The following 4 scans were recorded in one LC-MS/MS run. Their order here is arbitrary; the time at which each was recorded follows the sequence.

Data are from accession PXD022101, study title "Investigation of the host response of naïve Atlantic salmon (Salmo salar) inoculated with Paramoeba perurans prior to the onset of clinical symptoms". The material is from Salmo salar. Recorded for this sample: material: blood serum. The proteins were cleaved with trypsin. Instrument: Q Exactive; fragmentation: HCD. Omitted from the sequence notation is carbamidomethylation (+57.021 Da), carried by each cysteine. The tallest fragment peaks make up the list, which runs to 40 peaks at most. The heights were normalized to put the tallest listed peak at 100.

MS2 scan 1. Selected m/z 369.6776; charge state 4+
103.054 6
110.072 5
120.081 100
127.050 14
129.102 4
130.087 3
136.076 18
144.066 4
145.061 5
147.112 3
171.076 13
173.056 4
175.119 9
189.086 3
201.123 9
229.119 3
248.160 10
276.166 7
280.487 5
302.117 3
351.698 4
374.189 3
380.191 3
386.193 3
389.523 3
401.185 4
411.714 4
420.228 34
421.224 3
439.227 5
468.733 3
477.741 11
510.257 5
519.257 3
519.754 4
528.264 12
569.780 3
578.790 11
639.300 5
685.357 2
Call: FGDTTDHIERER, probability 99%
Peak assignments:
103.054 6 ?
110.072 5 imm. H
120.081 100 imm. F
127.050 14 ?
129.102 4 ?
130.087 3 ?
136.076 18 ?
144.066 4 ?
145.061 5 int GD-CO
147.112 3 ?
171.076 13 ?
173.056 4 int GD
175.119 9 y1+
189.086 3 ?
201.123 9 ?
229.119 3 ?
248.160 10 ?
276.166 7 ?
280.487 5 y6+++
302.117 3 b3-H2O+
351.698 4 y5++
374.189 3 ?
380.191 3 int HIE
386.193 3 y9+++
389.523 3 ?
401.185 4 ?
411.714 4 y6-NH3++
420.228 34 y6++
421.224 3 ?
439.227 5 ?
468.733 3 y7-H2O++
477.741 11 y7++
510.257 5 ?
519.257 3 y8-H2O++
519.754 4 y8-NH3++
528.264 12 y8++
569.780 3 y9-H2O++
578.790 11 y9++
639.300 5 ?
685.357 2 y5-NH3+
Recorded at 14.1 min

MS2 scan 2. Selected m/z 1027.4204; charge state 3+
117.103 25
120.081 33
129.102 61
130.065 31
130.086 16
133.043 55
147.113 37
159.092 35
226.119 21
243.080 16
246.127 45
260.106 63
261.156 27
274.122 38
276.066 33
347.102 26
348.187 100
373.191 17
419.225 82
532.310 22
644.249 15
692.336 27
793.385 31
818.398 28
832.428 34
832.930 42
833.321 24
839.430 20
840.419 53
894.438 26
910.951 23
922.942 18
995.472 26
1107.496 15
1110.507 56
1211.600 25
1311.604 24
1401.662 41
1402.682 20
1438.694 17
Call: VCICDANWTGSACDCSLDTTTCLASNK, probability 99%
Peak assignments:
117.103 25 ?
120.081 33 ?
129.102 61 y1-H2O+
130.065 31 ?
130.086 16 y1-NH3+
133.043 55 imm. C(cam)
147.113 37 y1+
159.092 35 imm. W
226.119 21 ?
243.080 16 ?
246.127 45 int CI-CO
260.106 63 b2+
261.156 27 y2+
274.122 38 int CI
276.066 33 int CD
347.102 26 int CDA
348.187 100 y3+
373.191 17 b3+
419.225 82 y4+
532.310 22 y5+
644.249 15 ?
692.336 27 y6+
793.385 31 y7+
818.398 28 ?
832.428 34 ?
832.930 42 ?
833.321 24 b7+
839.430 20 ?
840.419 53 ?
894.438 26 y8+
910.951 23 ?
922.942 18 ?
995.472 26 y9+
1107.496 15 ?
1110.507 56 y10+
1211.600 25 ?
1311.604 24 ?
1401.662 41 ?
1402.682 20 ?
1438.694 17 ?
Recorded at 38.3 min

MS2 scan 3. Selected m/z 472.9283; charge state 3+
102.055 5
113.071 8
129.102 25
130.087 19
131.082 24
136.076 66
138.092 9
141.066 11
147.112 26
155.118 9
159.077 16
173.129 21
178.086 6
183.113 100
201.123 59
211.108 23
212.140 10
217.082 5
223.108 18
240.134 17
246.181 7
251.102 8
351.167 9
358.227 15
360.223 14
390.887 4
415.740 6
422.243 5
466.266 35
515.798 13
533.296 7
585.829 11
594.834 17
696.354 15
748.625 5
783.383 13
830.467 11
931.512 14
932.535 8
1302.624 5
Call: EVGTVTDNKINVK, probability 99%
Peak assignments:
102.055 5 a1+
113.071 8 ?
129.102 25 y1-H2O+
130.087 19 y1-NH3+
131.082 24 ?
136.076 66 ?
138.092 9 ?
141.066 11 ?
147.112 26 y1+
155.118 9 ?
159.077 16 ?
173.129 21 ?
178.086 6 ?
183.113 100 ?
201.123 59 a2+
211.108 23 b2-H2O+
212.140 10 ?
217.082 5 ?
223.108 18 ?
240.134 17 ?
246.181 7 y2+
251.102 8 ?
351.167 9 ?
358.227 15 y6++
360.223 14 y3+
390.887 4 ?
415.740 6 y7++
422.243 5 ?
466.266 35 y8++
515.798 13 y9++
533.296 7 ?
585.829 11 y11-H2O++
594.834 17 y11++
696.354 15 ?
748.625 5 ?
783.383 13 ?
830.467 11 y7+
931.512 14 y8+
932.535 8 ?
1302.624 5 ?
Recorded at 18.1 min

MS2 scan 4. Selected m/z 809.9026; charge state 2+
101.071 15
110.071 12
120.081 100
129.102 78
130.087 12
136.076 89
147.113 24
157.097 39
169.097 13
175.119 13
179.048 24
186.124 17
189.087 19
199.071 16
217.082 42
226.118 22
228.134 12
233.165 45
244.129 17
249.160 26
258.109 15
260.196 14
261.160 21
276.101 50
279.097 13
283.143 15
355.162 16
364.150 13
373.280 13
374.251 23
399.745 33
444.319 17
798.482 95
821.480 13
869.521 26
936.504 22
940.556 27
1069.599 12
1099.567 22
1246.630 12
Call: GVSEFYDYDVALLK, probability 99%
Peak assignments:
101.071 15 ?
110.071 12 ?
120.081 100 imm. F
129.102 78 a2+
130.087 12 y1-NH3+
136.076 89 imm. Y
147.113 24 y1+
157.097 39 b2+
169.097 13 ?
175.119 13 ?
179.048 24 ?
186.124 17 ?
189.087 19 int SE-CO
199.071 16 int SE-H2O
217.082 42 int SE
226.118 22 b3-H2O+
228.134 12 ?
233.165 45 ?
244.129 17 b3+
249.160 26 ?
258.109 15 ?
260.196 14 y2+
261.160 21 ?
276.101 50 ?
279.097 13 int YD
283.143 15 ?
355.162 16 b4-H2O+
364.150 13 int SEF
373.280 13 y3+
374.251 23 ?
399.745 33 ?
444.319 17 y4+
798.482 95 ?
821.480 13 y7+
869.521 26 ?
936.504 22 y8+
940.556 27 ?
1069.599 12 ?
1099.567 22 y9+
1246.630 12 y10+
Recorded at 46.7 min